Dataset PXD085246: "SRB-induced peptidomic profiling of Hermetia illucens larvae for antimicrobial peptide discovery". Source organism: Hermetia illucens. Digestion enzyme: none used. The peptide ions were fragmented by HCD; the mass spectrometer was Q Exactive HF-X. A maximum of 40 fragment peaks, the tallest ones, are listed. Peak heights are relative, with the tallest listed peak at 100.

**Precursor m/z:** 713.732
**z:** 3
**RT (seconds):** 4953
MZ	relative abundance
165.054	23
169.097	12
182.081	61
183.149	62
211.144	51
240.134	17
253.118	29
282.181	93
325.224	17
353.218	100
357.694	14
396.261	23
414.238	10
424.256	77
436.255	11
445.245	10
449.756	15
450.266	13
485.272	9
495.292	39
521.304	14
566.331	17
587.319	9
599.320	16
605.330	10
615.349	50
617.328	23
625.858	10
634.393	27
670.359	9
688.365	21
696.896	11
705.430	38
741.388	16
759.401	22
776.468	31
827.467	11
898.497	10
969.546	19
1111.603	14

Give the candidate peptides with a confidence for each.
AAPLAYTAPLAAPLAAAPIAAAY - 0.99

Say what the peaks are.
{"y1": 182.081, "y2": 253.118, "y6": 605.330, "b3": 240.134, "b4": 353.218, "b5": 424.256, "b6": 587.319, "b7": 688.365, "b8": 759.401, "b10": 969.546, "b7-H2O": 670.359, "b8-H2O": 741.388, "a4": 325.224, "a5": 396.261, "internal APL": 282.181, "internal PLAY": 445.245, "internal PLAAAP": 521.304, "internal PLAYTA": 617.328}

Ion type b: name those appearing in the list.
b3, b4, b5, b6, b7, b8 and b10.